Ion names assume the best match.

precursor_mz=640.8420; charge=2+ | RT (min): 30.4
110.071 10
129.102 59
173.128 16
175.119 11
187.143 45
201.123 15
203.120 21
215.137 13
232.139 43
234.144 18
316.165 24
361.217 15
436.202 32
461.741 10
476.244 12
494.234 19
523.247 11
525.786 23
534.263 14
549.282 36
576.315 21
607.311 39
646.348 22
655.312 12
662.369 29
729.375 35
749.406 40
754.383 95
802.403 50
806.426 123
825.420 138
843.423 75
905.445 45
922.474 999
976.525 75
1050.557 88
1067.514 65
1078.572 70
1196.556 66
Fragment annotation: 175.12 is y1 +R; 232.14 is y2 +G; 494.23 is y4 +FD; 607.31 is y5 +I; 754.38 is y6 +F; 825.42 is y7 +A; 922.47 is y8 +P; 461.74 is y8^2; 1050.56 is y9 +K; 525.79 is y9^2; 905.45 is y8-NH3; 203.12 is a2; 316.17 is internal PAF; 576.32 is internal PAFIF
Interpretation: MVKPAFIFDGR (prob. 99%)
PTMs: none; Molecular formula: C60H93N15O14S; Monoisotopic mass: 1279.6747 Da; Mass error: -4.1 ppm; Intensity explained: 62%; Cleavages seen: 8 of 10; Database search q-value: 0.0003; Residues the ladder does not order: M1-V2, F8-D9

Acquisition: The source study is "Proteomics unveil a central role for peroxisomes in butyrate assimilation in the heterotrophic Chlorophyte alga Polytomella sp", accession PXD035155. Taxon: Polytomella sp. SAG 198.80. Protein cleavage by trypsin. Acquisition instrument: Q Exactive HF.